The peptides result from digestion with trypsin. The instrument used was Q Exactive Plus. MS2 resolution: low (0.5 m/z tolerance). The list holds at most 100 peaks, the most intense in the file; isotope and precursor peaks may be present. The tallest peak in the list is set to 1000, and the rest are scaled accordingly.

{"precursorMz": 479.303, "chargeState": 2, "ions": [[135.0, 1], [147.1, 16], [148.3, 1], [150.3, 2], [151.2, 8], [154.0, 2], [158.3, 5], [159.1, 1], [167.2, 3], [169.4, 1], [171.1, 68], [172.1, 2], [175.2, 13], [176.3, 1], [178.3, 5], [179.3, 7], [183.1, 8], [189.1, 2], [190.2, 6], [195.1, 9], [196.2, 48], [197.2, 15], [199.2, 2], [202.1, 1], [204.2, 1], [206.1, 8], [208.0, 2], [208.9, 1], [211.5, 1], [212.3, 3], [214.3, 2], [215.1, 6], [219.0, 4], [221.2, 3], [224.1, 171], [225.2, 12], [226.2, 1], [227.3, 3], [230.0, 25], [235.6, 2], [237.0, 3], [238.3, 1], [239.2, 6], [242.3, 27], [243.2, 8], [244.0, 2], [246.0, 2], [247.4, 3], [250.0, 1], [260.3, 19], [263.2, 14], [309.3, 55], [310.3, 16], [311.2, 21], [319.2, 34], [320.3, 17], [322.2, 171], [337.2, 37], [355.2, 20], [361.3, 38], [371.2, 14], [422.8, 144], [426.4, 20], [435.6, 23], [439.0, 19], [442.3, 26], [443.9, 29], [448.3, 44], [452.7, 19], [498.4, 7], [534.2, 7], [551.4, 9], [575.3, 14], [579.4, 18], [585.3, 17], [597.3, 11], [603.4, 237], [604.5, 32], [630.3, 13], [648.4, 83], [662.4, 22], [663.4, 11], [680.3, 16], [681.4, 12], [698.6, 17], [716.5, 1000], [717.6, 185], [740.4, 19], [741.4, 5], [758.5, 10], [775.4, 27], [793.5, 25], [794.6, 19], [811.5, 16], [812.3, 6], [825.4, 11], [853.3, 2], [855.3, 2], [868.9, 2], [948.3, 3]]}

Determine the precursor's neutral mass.
M = (m/z − 1.00728) × 2 = 956.591 Da.

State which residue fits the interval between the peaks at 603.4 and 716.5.
It works out to 113.1, which fits leucine or isoleucine (L/I) (residue mass 113.1).

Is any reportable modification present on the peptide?
Yes; acetylation on the N-terminus.

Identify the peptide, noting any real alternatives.
(ac)-AKLEITLK
Confidence: 95%

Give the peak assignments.
361.3  y3
603.4  y5
716.5  y6
422.8  y7 2+
355.2  b3
224.1  b2-H2O
337.2  b3-H2O
793.5  b7-H2O
604.5  y5 isotope
717.6  y6 isotope

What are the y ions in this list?
y3, y5, y6 and y7.

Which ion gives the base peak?
The identity of the m/z 716.5 peak is y6: the last 6 residues (LEITLK), charge 1+.